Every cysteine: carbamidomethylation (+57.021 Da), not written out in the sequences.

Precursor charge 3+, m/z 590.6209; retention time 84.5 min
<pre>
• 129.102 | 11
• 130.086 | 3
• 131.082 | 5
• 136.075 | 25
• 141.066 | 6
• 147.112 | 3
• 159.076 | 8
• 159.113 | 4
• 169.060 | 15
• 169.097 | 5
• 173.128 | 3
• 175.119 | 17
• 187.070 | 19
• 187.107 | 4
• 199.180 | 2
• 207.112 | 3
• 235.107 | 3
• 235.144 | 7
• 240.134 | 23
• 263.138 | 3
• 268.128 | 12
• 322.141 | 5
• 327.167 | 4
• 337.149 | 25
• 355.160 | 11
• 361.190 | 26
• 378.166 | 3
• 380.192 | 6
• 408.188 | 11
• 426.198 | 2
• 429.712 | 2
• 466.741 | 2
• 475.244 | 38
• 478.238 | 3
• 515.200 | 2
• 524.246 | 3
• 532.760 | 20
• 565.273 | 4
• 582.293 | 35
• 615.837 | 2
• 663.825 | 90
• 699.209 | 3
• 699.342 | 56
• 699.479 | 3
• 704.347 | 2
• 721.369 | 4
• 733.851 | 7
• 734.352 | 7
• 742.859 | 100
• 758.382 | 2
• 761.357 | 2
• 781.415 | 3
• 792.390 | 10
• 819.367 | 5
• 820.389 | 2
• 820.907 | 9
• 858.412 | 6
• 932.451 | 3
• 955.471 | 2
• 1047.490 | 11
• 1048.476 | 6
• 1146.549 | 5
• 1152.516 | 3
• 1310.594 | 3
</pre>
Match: EGVSAYVDIDRFNER 99%
Mods: none | Calculated monoisotopic mass: 1768.8380 Da | Precursor error: +1.6 ppm | Intensity explained: 79% | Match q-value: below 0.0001 | From protein: Acetyltransferase (BATR1942_08570, A0ABN3ZB31) | Organism: Bacillus atrophaeus | Order not shown by the fragments: I9-D10, F12-N13
Assignments:
y1: 175.119
y4: 565.273
y5: 721.369
y5^2+: 361.190
y7^2+: 475.244
y8^2+: 532.760
y9^2+: 582.293
y10^2+: 663.825
y11^2+: 699.342
y12^2+: 742.859
y13^2+: 792.390
y14^2+: 820.907
b2: 187.070
b13^2+: 733.851
y5-NH3: 704.347
y6-NH3: 819.367
y7-NH3: 932.451
y8-NH3: 1047.490
y8-NH3^2+: 524.246
y9-NH3: 1146.549
y12-NH3^2+: 734.352
b2-H2O: 169.060
b3-H2O: 268.128
b4-H2O: 355.160
b5-H2O: 426.198
a2: 159.076
int(VS-CO): 159.113
int(VS-H2O): 169.097
int(VS): 187.107
int(AY-CO): 207.112
int(AY): 235.107
int(YV-CO): 235.144
int(YV): 263.138
int(SAY): 322.141
int(YVD): 378.166
imm(Y): 136.075

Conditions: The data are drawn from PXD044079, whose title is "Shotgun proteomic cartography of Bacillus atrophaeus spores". Organism(s): Bacillus atrophaeus ATCC 9372. Sample details: strain: ATCC 9372; material: spores; extract: SDS-PAGE single band, trypsin digest. Protease used: trypsin. MS/MS acquired on Q Exactive HF.